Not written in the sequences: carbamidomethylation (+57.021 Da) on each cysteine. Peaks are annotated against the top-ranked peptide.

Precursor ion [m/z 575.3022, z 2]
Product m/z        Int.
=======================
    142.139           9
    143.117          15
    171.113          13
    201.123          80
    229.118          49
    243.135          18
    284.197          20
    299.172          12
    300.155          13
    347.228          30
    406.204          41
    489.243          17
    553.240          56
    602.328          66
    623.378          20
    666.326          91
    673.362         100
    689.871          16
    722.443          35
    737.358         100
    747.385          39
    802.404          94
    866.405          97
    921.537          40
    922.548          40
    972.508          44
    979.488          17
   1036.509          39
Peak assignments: 406.204 (y4); 553.240 (y5); 666.326 (y6); 737.358 (y7); 866.405 (y8); 979.488 (y9); 1036.509 (y10); 171.113 (b2); 284.197 (b3); 489.243 (y5-CH4SO); 602.328 (y6-CH4SO); 673.362 (y7-CH4SO); 802.404 (y8-CH4SO); 972.508 (y10-CH4SO); 143.117 (a2); 243.135 (internal-LE); 300.155 (internal-GLE)
Proposed sequence: LGLEALM[+15.9949]SSGR 99%
Mods: oxidation on M7
Formula: C47H84N14O17S
Precursor mass error: +3.4 ppm
Matched intensity: 69%
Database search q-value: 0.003
Neutral mass: 1148.590 Da
Specificity: one end was not made by the enzyme
Order not shown by the fragments: S8-R11

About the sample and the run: This one is from Homo sapiens. Conditions of this sample: strain: HepG2; material: cell lysate; extract: anti-Flag pull-down; time: 24 h after adenovirus. Proteins were subjected to digestion with trypsin. Instrument: Orbitrap Fusion; fragmentation: HCD.